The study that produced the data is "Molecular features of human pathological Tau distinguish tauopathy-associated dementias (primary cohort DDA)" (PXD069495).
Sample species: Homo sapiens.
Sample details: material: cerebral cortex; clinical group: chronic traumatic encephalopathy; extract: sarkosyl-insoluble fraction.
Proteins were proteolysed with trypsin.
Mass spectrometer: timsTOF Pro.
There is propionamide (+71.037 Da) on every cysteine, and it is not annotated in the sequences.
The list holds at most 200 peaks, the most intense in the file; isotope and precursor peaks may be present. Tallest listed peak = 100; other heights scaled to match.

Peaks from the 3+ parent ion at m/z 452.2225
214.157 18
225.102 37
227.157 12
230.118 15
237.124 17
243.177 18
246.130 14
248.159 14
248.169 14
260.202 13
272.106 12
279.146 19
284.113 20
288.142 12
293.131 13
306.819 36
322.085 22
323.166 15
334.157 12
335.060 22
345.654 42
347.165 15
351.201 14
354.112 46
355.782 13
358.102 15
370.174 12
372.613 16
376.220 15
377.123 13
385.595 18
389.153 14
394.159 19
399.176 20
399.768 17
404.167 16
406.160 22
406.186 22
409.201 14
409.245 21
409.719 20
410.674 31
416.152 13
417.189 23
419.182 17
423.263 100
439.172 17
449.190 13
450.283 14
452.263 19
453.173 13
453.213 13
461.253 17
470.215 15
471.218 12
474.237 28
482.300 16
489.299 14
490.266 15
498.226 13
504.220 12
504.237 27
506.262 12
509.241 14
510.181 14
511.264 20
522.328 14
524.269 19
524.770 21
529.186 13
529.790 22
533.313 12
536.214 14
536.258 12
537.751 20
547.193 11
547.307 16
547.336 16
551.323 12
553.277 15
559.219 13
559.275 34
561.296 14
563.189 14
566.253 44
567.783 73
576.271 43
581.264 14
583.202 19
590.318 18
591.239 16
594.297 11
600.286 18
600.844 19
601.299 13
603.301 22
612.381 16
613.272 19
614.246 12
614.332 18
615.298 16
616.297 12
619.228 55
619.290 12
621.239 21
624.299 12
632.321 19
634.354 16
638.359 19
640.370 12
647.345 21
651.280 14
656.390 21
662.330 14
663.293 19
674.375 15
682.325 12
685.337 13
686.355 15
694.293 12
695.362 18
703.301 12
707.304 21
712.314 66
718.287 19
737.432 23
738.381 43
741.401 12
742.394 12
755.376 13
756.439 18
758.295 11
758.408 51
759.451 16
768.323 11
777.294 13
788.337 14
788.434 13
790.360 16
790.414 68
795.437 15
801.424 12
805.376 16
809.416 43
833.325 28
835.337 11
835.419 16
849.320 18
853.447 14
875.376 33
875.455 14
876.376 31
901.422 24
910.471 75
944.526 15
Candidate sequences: {"GYSHCVDVYIK": "99%"}
PTMs: only the fixed ones
Elemental formula: C61H91N15O18S
Theoretical neutral mass: 1353.6387 Da
Explained intensity: 15%
Bond coverage: 7 of 10
Species: Homo sapiens
Precursor neutral mass: 1353.646 Da
What each peak is:
y3+	423.263
y7+	910.471
y9++	567.783
b5+	619.228
y9-NH3++	559.275
b7+	833.325
y8++ M+1	524.770
y8++	524.269
b6+	718.287
a5+	591.239
y4+	522.328